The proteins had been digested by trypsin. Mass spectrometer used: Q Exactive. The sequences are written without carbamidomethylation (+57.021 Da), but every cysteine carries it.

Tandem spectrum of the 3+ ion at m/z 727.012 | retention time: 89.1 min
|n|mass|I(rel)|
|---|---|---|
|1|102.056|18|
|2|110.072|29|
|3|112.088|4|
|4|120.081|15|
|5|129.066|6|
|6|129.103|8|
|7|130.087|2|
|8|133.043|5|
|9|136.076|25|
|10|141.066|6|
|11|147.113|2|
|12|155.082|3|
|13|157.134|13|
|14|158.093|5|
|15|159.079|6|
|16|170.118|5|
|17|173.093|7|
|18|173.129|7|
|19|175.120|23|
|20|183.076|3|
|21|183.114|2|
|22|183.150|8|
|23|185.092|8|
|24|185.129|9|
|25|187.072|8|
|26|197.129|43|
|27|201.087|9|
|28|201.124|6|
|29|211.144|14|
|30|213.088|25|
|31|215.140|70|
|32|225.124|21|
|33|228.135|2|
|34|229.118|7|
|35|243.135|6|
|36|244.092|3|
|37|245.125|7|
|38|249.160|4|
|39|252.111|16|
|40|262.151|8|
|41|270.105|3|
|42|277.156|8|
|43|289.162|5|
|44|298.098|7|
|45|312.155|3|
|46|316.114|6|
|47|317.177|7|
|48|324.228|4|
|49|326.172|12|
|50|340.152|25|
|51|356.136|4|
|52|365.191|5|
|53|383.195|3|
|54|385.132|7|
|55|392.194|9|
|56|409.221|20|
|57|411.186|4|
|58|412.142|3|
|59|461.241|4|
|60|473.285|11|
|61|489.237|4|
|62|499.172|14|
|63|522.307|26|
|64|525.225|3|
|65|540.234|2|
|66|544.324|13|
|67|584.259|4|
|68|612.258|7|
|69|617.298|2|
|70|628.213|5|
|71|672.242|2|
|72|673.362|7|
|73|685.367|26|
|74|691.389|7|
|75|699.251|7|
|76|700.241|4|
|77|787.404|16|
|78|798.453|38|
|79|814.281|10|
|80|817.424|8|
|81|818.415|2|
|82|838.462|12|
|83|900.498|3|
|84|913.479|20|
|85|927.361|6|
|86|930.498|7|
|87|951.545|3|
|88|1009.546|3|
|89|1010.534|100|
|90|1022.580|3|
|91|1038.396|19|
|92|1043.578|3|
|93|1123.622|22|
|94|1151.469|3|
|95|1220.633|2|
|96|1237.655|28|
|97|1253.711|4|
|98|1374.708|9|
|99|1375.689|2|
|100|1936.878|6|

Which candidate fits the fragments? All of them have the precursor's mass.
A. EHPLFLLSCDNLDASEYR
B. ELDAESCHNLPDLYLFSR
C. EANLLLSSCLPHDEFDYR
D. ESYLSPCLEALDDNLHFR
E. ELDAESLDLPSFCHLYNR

Answer: B
Series b and y, matched ions: 1 for A, 13 for B, 2 for C, 1 for D and 4 for E.

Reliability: 99%
What each peak is: y1 = 175.12 | y2 = 262.15 | y3 = 409.22 | y4 = 522.31 | y5 = 685.37 | y6 = 798.45 | y7 = 913.48 | y8 = 1010.53 | y9 = 1123.62 | y10 = 1237.66 | y11 = 1374.71 | y16 = 1936.88 | b2 = 243.14 | y1-NH3 = 158.09 | y2-NH3 = 245.13 | y3-NH3 = 392.19 | y10-NH3 = 1220.63 | b2-H2O = 225.12 | b3-H2O = 340.15 | b4-H2O = 411.19 | b5-H2O = 540.23 | b9-H2O = 1038.40 | b10-H2O = 1151.47 | a1 = 102.06 | a2 = 215.14 | int. AE-CO = 173.09 | int. AE-H2O = 183.08 | int. LP-CO = 183.15 | int. PD-CO = 185.09 | int. DA = 187.07 | int. AE = 201.09 | int. LD-CO = 201.12 | int. LP = 211.14 | int. PD = 213.09 | int. NL = 228.14 | int. LD = 229.12 | int. LY-CO = 249.16 | int. HN = 252.11 | int. LY = 277.16 | int. CH = 298.10 | int. DAE = 316.11 | int. LPD = 326.17 | int. HNL = 365.19 | int. SCH = 385.13 | int. CHN = 412.14 | int. PDLY = 489.24 | int. SCHN = 499.17 | int. CHNL = 525.23 | immonium H = 110.07 | immonium R-NH3 = 112.09 | immonium F = 120.08 | immonium C(cam) = 133.04 | immonium Y = 136.08